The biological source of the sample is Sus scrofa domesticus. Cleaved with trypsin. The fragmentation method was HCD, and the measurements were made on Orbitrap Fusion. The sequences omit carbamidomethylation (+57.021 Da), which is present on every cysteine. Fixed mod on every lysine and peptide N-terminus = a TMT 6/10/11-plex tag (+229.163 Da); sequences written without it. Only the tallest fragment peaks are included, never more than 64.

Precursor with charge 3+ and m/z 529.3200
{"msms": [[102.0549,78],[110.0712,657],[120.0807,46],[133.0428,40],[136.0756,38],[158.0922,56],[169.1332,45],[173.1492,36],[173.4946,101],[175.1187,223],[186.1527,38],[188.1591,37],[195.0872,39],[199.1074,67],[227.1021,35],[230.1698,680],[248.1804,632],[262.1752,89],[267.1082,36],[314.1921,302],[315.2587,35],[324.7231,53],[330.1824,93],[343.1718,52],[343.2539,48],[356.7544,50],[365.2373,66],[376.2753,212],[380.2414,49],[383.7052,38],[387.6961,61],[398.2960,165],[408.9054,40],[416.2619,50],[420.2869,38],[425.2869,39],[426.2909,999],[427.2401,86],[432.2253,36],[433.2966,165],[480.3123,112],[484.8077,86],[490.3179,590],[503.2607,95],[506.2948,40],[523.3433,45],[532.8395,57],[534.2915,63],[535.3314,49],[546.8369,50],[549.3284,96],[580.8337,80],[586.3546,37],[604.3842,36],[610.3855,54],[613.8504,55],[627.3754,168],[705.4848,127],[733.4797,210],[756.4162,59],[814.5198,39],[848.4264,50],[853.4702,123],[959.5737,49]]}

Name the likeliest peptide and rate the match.
PVPPLPEHGGK - confident, 99%

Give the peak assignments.
| m/z | ion |
|---|---|
| 376.2753 | y1 |
| 433.2966 | y2 |
| 490.3179 | y3 |
| 627.3754 | y4 |
| 314.1921 | y4²⁺ |
| 756.4162 | y5 |
| 853.4702 | y6 |
| 427.2401 | y6²⁺ |
| 580.8337 | y9²⁺ |
| 426.2909 | b2 |
| 523.3433 | b3 |
| 733.4797 | b5 |
| 959.5737 | b7 |
| 398.2960 | a2 |
| 705.4848 | a5 |
| 195.0872 | HG internal |
| 199.1074 | PE-CO internal |
| 227.1021 | PE internal |
| 267.1082 | EH internal |
| 534.2915 | PPLPE internal |
| 102.0549 | imm. E |
| 110.0712 | imm. H |
| 230.1698 | intact tag |

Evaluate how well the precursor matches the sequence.
Since the calculated m/z is 529.3204, the error works out to -0.7 ppm.

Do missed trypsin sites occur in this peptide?
No site was missed.

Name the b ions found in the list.
b2, b3, b5 and b7.